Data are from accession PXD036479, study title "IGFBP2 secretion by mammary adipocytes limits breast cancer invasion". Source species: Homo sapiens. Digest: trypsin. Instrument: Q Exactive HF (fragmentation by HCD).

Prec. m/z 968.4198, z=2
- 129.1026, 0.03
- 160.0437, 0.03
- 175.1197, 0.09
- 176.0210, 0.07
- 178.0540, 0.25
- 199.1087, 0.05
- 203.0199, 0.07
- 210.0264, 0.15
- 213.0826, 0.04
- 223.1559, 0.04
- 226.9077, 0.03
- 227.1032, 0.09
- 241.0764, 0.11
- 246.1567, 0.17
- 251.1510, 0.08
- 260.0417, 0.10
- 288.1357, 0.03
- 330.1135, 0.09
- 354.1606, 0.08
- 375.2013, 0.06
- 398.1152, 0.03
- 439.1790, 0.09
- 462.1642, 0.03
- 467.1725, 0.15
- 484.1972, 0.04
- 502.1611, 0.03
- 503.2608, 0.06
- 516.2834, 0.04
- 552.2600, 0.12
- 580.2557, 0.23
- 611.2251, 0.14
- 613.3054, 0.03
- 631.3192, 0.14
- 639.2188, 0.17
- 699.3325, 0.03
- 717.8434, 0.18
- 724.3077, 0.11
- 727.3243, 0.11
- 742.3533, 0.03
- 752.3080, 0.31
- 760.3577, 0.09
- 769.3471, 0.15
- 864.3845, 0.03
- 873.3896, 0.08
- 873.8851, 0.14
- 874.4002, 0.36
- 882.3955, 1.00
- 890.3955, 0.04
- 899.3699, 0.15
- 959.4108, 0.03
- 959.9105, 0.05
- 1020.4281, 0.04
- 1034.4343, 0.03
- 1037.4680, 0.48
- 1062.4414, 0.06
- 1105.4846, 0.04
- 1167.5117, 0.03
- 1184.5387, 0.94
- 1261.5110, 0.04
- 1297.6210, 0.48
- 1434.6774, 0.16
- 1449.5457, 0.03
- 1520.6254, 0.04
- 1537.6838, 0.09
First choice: GDPECHLFYNEQQEAR [99%]
PTMs: none
Share of listed intensity explained: 83%
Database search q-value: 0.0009
Protein match: Insulin-like growth factor-binding protein 2 (IGFBP2, P18065)
Location: 302-317
Order not fixed by the main ion series: G1-D2, P3-E4
Ion assignments:
y1 175.1197
int PE-CO 199.1087
int CH-CO 213.0826
int HL-CO 223.1559
int PE 227.1032
int CH 241.0764
y2 246.1567
int HL 251.1510
int PEC 330.1135
int CHL 354.1606
y3 375.2013
int PECH 467.1725
b5 502.1611
y4 503.2608
int PECHL 580.2557
a6 611.2251
y5-H2O 613.3054
y5 631.3192
b6 639.2188
y11++ 717.8434
a7 724.3077
int PECHLF 727.3243
y6-H2O 742.3533
b7 752.3080
y6 760.3577
y12++ 769.3471
y14-H2O++ 873.3896
y14-NH3++ 873.8851
y7 874.4002
y14++ 882.3955
b8 899.3699
p-H2O++ 959.4108
p-NH3++ 959.9105
y8-NH3 1020.4281
y8 1037.4680
b9 1062.4414
y9-NH3 1167.5117
y9 1184.5387
y10 1297.6210
y11 1434.6774
y12 1537.6838